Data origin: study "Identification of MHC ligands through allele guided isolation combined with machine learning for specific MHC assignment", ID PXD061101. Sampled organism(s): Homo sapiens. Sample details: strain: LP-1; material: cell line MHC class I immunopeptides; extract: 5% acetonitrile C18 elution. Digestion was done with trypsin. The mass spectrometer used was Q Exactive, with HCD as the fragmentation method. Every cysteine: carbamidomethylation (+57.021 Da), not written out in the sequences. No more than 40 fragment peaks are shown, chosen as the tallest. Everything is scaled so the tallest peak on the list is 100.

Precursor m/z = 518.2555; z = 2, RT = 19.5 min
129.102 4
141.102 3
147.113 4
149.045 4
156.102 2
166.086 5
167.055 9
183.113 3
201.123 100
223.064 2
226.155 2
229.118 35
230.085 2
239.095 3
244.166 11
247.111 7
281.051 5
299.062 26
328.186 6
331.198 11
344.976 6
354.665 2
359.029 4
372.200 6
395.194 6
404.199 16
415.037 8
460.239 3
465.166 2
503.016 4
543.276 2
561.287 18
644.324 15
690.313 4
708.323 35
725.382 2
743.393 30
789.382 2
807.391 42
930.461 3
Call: IDVDGM[+15.9949]ELK (fairly high)
Chemical formula: C43H74N10O17S | Theoretical neutral mass: 1034.4954 Da | Error: +1.0 ppm | Intensity explained: 68% | Bond coverage: 3 of 8 | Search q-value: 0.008 | Measured neutral mass: 1034.496 Da | Order taken from the database: I1-D2, D4-L8
Annotated peaks:
201.123	a2
807.391	y7
708.323	y6
229.118	b2
743.393	y7-CH4SO
404.199	y7^2
644.324	y6-CH4SO
372.200	y7-CH4SO^2
395.194	y7-H2O^2
328.186	b3
129.102	y1-H2O
690.313	y6-H2O
147.113	y1
354.665	y6^2
789.382	y7-H2O